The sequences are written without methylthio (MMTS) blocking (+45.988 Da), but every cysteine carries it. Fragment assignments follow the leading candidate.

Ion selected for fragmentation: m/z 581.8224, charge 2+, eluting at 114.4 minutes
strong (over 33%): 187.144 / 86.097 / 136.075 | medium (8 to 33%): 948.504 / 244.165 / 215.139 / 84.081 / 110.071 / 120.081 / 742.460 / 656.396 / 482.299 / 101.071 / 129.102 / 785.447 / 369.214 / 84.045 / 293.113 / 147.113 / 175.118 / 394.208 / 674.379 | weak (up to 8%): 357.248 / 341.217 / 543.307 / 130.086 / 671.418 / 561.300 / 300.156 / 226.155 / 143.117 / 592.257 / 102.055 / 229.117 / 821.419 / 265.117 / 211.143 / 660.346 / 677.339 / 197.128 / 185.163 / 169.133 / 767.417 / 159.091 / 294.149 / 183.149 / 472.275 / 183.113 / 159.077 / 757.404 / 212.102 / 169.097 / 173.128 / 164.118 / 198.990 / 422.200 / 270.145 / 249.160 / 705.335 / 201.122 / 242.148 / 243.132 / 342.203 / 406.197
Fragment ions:
| m/z | ion |
|---|---|
| 84.045 | imm. E-H2O |
| 84.081 | imm. K-NH3 |
| 86.097 | imm. L/I |
| 102.055 | imm. E |
| 129.102 | y1-H2O |
| 130.086 | y1-NH3 |
| 136.075 | imm. Y |
| 147.113 | y1 |
| 183.149 | int(LP-CO) |
| 187.144 | a2 |
| 197.128 | b2-H2O |
| 201.122 | int(DL-CO) |
| 211.143 | int(LP) |
| 215.139 | b2 |
| 226.155 | y2-H2O |
| 229.117 | int(DL) |
| 243.132 | int(EL) |
| 244.165 | y2 |
| 265.117 | int(YE-CO) |
| 293.113 | int(YE) |
| 300.156 | int(LAD) |
| 357.248 | y3 |
| 406.197 | int(LYE) |
| 472.275 | y4 |
| 543.307 | y5 |
| 656.396 | y6 |
| 785.447 | y7 |
| 948.504 | y8 |
Call: TLYELADLPK [firm]
PTMs: none; Elemental formula: C54H87N11O17; Calculated monoisotopic mass: 1161.6281 Da; Mass error: +1.8 ppm; Intensity explained: 67%; Bond coverage: 8 of 9; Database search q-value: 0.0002; Organism: Saccharomyces cerevisiae; Neutral mass: 1161.630 Da

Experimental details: The origin of the sample is Saccharomyces cerevisiae. Sample conditions: material: whole cell lysate, affinity pulldown eluate; medium: YPD; time: mid-exponential phase. The enzyme used for digestion was trypsin. Data were collected on Q Exactive.